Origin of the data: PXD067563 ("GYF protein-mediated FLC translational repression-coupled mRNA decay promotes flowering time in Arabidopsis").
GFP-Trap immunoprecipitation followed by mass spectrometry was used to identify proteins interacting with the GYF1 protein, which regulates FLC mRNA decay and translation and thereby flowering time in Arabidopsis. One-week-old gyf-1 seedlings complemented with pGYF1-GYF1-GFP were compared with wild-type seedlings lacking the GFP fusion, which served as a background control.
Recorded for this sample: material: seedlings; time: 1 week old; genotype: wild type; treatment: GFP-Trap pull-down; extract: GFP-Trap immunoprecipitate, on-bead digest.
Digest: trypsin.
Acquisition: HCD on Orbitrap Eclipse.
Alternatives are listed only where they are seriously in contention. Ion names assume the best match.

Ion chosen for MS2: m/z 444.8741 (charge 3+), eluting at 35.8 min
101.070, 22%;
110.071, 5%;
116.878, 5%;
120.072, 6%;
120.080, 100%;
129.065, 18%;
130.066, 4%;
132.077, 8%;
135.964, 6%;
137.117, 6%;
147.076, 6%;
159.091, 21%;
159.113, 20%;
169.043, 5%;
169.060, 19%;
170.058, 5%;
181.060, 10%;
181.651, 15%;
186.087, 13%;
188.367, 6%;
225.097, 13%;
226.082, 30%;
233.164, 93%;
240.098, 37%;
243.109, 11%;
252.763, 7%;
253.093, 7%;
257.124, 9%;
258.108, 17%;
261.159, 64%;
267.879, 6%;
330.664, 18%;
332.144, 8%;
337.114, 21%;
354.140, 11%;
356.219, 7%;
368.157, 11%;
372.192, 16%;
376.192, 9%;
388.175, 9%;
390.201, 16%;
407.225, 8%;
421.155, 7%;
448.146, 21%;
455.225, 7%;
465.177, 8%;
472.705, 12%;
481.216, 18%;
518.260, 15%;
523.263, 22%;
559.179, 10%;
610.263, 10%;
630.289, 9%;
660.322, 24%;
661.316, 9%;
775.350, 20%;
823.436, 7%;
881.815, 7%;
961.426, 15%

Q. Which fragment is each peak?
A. 376.192 is y(3) +SNR, 523.263 is y(4) +F, 660.322 is y(5) +H, 330.664 is y(5)++, 775.350 is y(6) +D, 388.175 is y(6)++, 961.426 is y(7) +W, 481.216 is y(7)++, 186.087 is b(2) +GQ, 372.192 is b(4) +SV, 472.705 is y(7)-NH3++, 169.060 is b(2)-NH3, 101.070 is imm. Q, 110.071 is imm. H, 120.080 is imm. F, 159.091 is imm. W

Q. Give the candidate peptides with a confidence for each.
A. GQSVWDHFSNR - high

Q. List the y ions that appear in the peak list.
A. y3, y4, y5, y6 and y7.

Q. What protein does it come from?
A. Beta-glucosidase 26, peroxisomal (BGLU26, O64883), residues 44 to 54 (other genes whose proteins hold it: 1).